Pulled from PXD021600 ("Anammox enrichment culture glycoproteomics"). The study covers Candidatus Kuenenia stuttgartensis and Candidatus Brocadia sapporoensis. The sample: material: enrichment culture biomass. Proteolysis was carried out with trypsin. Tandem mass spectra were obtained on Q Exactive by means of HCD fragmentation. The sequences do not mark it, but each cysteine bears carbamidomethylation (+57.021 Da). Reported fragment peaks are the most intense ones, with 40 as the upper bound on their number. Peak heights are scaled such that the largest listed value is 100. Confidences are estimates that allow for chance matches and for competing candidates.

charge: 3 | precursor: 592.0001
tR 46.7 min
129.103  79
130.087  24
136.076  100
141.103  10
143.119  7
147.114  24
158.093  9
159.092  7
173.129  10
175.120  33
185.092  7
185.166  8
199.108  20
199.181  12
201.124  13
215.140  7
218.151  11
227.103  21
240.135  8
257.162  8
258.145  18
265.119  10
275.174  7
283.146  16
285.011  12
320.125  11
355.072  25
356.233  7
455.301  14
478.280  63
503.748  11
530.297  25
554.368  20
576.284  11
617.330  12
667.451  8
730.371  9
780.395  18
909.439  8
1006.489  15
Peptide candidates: {"GGKIVVITPEYSPSAQK": 0.50, "GGKLVVITPEYSPSAQK": 0.50}
Leucine and isoleucine cannot be told apart here.
Neutral mass: 1772.978 Da
Fragment ions (first sequence): y1-H2O at 129.103, y1-NH3 at 130.087, immonium Y at 136.076, y1 at 147.114, internal-SP at 185.092, internal-TP at 199.108, internal-IT at 215.140, internal-PE at 227.103, y2-H2O at 257.162, y2-NH3 at 258.145, y2 at 275.174, b4 at 356.233, b5 at 455.301, y9²⁺ at 503.748, y5 at 530.297, b6 at 554.368, y6 at 617.330, b7 at 667.451, y7 at 780.395, y8 at 909.439, y9 at 1006.489